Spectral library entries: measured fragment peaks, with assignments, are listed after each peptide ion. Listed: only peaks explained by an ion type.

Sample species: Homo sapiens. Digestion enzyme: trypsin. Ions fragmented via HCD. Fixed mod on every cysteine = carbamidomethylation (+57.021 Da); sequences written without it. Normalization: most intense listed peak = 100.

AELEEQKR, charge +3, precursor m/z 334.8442
- 112.087(2) imm(R-NH3)
- 158.092(2) y1-NH3
- 173.092(87) a2
- 175.119(32) y1
- 201.087(43) b2
- 207.626(4) y3-NH3 2+
- 215.139(60) internal-EL-CO
- 225.123(8) internal-EL-H2O
- 240.098(2) internal-EQ-H2O
- 241.081(6) internal-EE-H2O
- 243.134(33) internal-EL
- 258.109(2) internal-EQ
- 259.092(6) internal-EE
- 271.656(12) y4-H2O 2+
- 280.661(5) y4 2+
- 286.187(2) y2-NH3
- 303.214(13) y2
- 345.182(12) y5 2+
- 354.166(4) internal-ELE-H2O
- 372.177(4) internal-ELE
- 393.212(2) y6-NH3 2+
- 401.724(94) y6 2+
- 413.261(2) y3-H2O
- 414.245(5) y3-NH3
- 431.272(34) y3
- 457.240(45) y7-H2O 2+
- 466.246(13) y7 2+
- 500.236(2) internal-LEEQ
- 542.305(7) y4-H2O
- 543.294(7) y4-NH3
- 560.315(100) y4
- 671.345(7) y5-H2O
- 689.358(52) y5
Probability: 0.99

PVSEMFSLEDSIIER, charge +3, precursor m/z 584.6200
- 120.081(54) imm(F)
- 169.134(14) a2
- 173.129(29) internal-SL-CO
- 175.120(39) y1
- 197.129(10) b2
- 199.181(32) internal-II-CO
- 201.124(14) internal-SL
- 215.138(7) internal-LE-CO
- 227.176(38) internal-II
- 243.135(10) internal-LE
- 304.162(18) y2
- 348.124(8) internal-SEM
- 417.248(100) y3
- 530.337(12) y4
- 544.250(9) b5
- 617.365(47) y5
- 691.314(12) b6
- 732.391(82) y6
- 760.334(14) b7-H2O
- 843.424(13) y7-H2O
- 861.436(32) y7
Probability: 0.90